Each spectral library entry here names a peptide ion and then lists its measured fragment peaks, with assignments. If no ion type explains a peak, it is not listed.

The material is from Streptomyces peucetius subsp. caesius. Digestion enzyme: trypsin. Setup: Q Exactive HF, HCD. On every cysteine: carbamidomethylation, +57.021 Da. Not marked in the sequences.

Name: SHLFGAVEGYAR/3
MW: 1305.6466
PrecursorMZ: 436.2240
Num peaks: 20
102.055 221 imm E
110.072 177 imm H
112.087 96 imm R-NH3
120.081 360 imm F
136.076 999 imm Y
158.093 136 y1-NH3
175.119 792 y1
207.113 324 internal-YA-CO
225.099 287 b2
229.128 93 y2-NH3
235.107 118 internal-YA
246.156 219 y2
338.182 238 b3
409.220 90 y3
466.242 660 y4
542.271 105 b5
577.270 109 y5-H2O
585.313 145 a6
595.285 479 y5
613.309 335 b6
Confidence in the match: 0.99